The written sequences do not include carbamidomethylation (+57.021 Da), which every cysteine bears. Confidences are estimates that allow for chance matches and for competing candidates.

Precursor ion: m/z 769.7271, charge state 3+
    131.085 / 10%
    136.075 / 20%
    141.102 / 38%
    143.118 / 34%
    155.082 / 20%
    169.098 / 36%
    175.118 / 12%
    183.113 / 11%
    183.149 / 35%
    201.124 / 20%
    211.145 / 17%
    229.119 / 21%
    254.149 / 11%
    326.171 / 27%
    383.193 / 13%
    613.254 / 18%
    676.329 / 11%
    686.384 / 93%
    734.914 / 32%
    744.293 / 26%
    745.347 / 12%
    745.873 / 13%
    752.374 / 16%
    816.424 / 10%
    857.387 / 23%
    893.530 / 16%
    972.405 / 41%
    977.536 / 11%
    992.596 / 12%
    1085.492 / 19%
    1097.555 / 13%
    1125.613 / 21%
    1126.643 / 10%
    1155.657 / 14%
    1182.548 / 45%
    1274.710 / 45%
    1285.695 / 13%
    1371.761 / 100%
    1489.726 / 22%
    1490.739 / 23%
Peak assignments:
175.118: y(1)
613.254: y(4)
744.293: y(5)
857.387: y(6)
972.405: y(7)
1085.492: y(8)
1182.548: y(9)
1489.726: y(12)
816.424: y(13)^2
1097.555: y(18)^2
229.119: b(2)
676.329: b(6)
1125.613: b(10)
201.124: a(2)
326.171: int(PLD)
136.075: immonium Y
1490.739: y(12) isotope
Best hit: LDGNYLK[Methyl]PPIPLDLMMCFR, 0.85
Explained intensity: 38%
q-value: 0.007
Source protein: Prolargin (PRELP, P51888)
Protein positions: 357-375
Precursor neutral mass: 2306.159 Da

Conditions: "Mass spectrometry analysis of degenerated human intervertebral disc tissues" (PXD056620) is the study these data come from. The sample is from Homo sapiens. Sample conditions: material: intervertebral disc; clinical group: degenerative disc disease. Proteolytic enzyme: trypsin. Fragment spectra were generated by HCD and measured on Q Exactive HF.